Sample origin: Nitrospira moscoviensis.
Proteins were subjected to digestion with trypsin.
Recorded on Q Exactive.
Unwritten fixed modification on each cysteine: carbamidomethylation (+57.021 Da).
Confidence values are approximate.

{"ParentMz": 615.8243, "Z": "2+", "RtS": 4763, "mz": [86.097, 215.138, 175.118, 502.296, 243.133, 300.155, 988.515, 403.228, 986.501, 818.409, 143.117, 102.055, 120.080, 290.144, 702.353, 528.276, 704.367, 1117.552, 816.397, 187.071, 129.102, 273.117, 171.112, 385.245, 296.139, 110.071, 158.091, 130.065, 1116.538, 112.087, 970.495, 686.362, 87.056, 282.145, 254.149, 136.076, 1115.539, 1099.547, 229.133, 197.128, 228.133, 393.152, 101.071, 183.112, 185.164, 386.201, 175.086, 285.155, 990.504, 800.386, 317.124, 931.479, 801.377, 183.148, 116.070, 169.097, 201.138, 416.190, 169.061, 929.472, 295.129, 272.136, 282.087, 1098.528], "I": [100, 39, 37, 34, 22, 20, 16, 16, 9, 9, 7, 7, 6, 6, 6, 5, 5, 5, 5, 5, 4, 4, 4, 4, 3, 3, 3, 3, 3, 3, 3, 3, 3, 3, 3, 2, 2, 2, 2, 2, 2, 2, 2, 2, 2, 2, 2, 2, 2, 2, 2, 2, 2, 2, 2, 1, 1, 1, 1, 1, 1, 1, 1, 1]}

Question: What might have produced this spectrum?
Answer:
* IEGLNW[Oxidation]VLDR	good, 90%

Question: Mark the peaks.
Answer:
175.118 y1
290.144 y2
403.228 y3
502.296 y4
704.367 y5
818.409 y6
988.515 y8
1117.552 y9
243.133 b2
300.155 b3
158.091 y1-NH3
272.136 y2-H2O
273.117 y2-NH3
386.201 y3-NH3
686.362 y5-H2O
801.377 y6-NH3
1099.547 y9-H2O
282.145 b3-H2O
215.138 a2
143.117 internal-GL-CO
169.061 internal-EG-H2O
171.112 internal-GL
187.071 internal-EG
228.133 internal-LN
285.155 internal-GLN
317.124 internal-NW[Oxidation]
416.190 internal-NW[Oxidation]V
86.097 Imm-L/I
87.056 Imm-N
102.055 Imm-E
112.087 Imm-R-NH3